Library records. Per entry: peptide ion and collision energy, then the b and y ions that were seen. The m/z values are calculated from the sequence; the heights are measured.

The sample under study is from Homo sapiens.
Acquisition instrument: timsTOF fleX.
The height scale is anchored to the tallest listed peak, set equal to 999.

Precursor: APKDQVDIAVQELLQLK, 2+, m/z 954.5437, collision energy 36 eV
mz 412.219 abund 610 = b4
mz 639.346 abund 999 = b6
mz 867.457 abund 843 = b8
mz 1037.563 abund 298 = b10
mz 1041.630 abund 558 = y9
mz 1269.741 abund 739 = y11

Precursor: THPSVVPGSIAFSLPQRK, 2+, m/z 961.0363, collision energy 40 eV
mz 239.114 abund 999 = b2
mz 522.267 abund 726 = b5
mz 528.325 abund 545 = y4
mz 621.336 abund 772 = b6
mz 1300.737 abund 939 = y12
mz 1399.806 abund 590 = y13
mz 1498.874 abund 757 = y14
mz 1682.959 abund 136 = y16

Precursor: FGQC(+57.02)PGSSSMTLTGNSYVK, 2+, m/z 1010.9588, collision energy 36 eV
mz 821.325 abund 845 = b8
mz 982.520 abund 461 = y9
mz 1113.561 abund 922 = y10
mz 1354.577 abund 999 = b13
mz 1528.731 abund 999 = y15

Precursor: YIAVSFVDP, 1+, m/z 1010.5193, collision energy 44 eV
mz 348.192 abund 999 = b3
mz 447.260 abund 867 = b4
mz 477.234 abund 421 = y4
mz 534.292 abund 759 = b5
mz 564.266 abund 339 = y5
mz 663.335 abund 487 = y6
mz 681.361 abund 438 = b6
mz 734.372 abund 363 = y7
mz 780.429 abund 875 = b7
mz 895.456 abund 355 = b8

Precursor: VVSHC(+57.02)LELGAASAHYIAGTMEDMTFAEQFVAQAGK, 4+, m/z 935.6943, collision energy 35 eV
mz 275.171 abund 274 = y3
mz 286.176 abund 525 = b3
mz 403.230 abund 451 = y4
mz 474.267 abund 422 = y5
mz 569.290 abund 718 = b11^2
mz 573.336 abund 599 = y6
mz 598.309 abund 718 = y11^2
mz 648.833 abund 747 = y12^2
mz 720.404 abund 584 = y7
mz 848.462 abund 562 = y8
mz 854.927 abund 503 = b16^2
mz 890.446 abund 999 = b17^2
mz 918.957 abund 511 = b18^2
mz 938.476 abund 400 = b8
mz 969.481 abund 681 = b19^2
mz 977.505 abund 792 = y9
mz 1035.001 abund 392 = b20^2
mz 1048.542 abund 400 = y10
mz 1073.003 abund 200 = y20^2
mz 1099.522 abund 814 = b21^2
mz 1157.036 abund 851 = b22^2
mz 1195.611 abund 163 = y11
mz 1222.556 abund 444 = b23^2
mz 1223.064 abund 540 = y22^2
mz 1273.080 abund 474 = b24^2
mz 1337.617 abund 266 = y25^2
mz 1542.726 abund 385 = y14

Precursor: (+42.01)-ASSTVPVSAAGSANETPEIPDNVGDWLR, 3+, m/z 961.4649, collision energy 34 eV
mz 389.167 abund 199 = b4
mz 474.282 abund 52 = y3
mz 488.235 abund 999 = b5
mz 536.265 abund 315 = y9^2
mz 585.288 abund 157 = b6
mz 592.807 abund 182 = y10^2
mz 646.331 abund 133 = y5
mz 657.328 abund 330 = y11^2
mz 684.356 abund 150 = b7
mz 705.854 abund 367 = y12^2
mz 745.399 abund 153 = y6
mz 756.378 abund 113 = y13^2
mz 771.388 abund 143 = b8
mz 820.899 abund 217 = y14^2
mz 842.425 abund 47 = b9
mz 859.442 abund 25 = y7
mz 877.921 abund 256 = y15^2
mz 913.439 abund 155 = y16^2
mz 913.463 abund 125 = b10
mz 970.484 abund 167 = b11
mz 974.469 abund 160 = y8
mz 985.466 abund 202 = y18^2
mz 1020.985 abund 170 = y19^2
mz 1056.503 abund 128 = y20^2
mz 1057.516 abund 251 = b12
mz 1071.522 abund 125 = y9
mz 1100.019 abund 162 = y21^2
mz 1149.553 abund 27 = y22^2
mz 1184.606 abund 138 = y10
mz 1198.080 abund 475 = y23^2
mz 1247.614 abund 165 = y24^2
mz 1298.138 abund 207 = y25^2
mz 1341.654 abund 162 = y26^2
mz 1371.639 abund 54 = b15
mz 1410.701 abund 59 = y12
mz 1472.686 abund 185 = b16
mz 1511.749 abund 177 = y13

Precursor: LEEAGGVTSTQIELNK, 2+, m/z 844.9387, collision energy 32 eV
mz 243.134 abund 177 = b2
mz 261.156 abund 394 = y2
mz 372.177 abund 357 = b3
mz 374.240 abund 605 = y3
mz 443.214 abund 205 = b4
mz 500.235 abund 388 = b5
mz 503.282 abund 803 = y4
mz 557.257 abund 152 = b6
mz 616.366 abund 230 = y5
mz 656.325 abund 800 = b7
mz 744.425 abund 236 = y6
mz 757.373 abund 500 = b8
mz 844.405 abund 31 = b9
mz 845.473 abund 183 = y7
mz 932.505 abund 701 = y8
mz 945.452 abund 363 = b10
mz 1033.552 abund 999 = y9
mz 1073.511 abund 481 = b11
mz 1132.621 abund 316 = y10
mz 1186.595 abund 254 = b12
mz 1189.642 abund 127 = y11
mz 1246.664 abund 164 = y12
mz 1315.638 abund 199 = b13
mz 1317.701 abund 205 = y13
mz 1428.722 abund 136 = b14
mz 1446.743 abund 71 = y14
mz 1542.765 abund 78 = b15

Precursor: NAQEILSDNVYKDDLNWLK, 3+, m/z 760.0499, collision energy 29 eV
mz 314.146 abund 297 = b3
mz 443.188 abund 648 = b4
mz 446.276 abund 869 = y3
mz 556.273 abund 153 = b5
mz 560.319 abund 389 = y4
mz 597.811 abund 557 = y9^2
mz 669.357 abund 282 = b6
mz 673.403 abund 366 = y5
mz 704.367 abund 351 = y11^2
mz 756.389 abund 442 = b7
mz 761.880 abund 557 = y12^2
mz 788.430 abund 420 = y6
mz 805.396 abund 427 = y13^2
mz 859.915 abund 701 = b15^2
mz 861.938 abund 999 = y14^2
mz 871.416 abund 480 = b8
mz 903.457 abund 259 = y7
mz 918.481 abund 709 = y15^2
mz 983.002 abund 778 = y16^2
mz 1047.031 abund 450 = y17^2
mz 1082.550 abund 778 = y18^2
mz 1194.615 abund 153 = y9

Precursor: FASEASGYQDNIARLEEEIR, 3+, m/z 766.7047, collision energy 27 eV
mz 288.203 abund 440 = y2
mz 306.145 abund 480 = b3
mz 417.246 abund 283 = y3
mz 435.187 abund 355 = b4
mz 506.225 abund 973 = b5
mz 508.280 abund 585 = y8^2
mz 546.288 abund 355 = y4
mz 593.257 abund 256 = b6
mz 675.331 abund 480 = y5
mz 824.918 abund 598 = y13^2
mz 853.429 abund 959 = y14^2
mz 876.913 abund 342 = b16^2
mz 896.945 abund 999 = y15^2
mz 932.463 abund 368 = y16^2
mz 996.985 abund 579 = y17^2
mz 1040.501 abund 493 = y18^2
mz 1056.427 abund 585 = b10
mz 1076.019 abund 361 = y19^2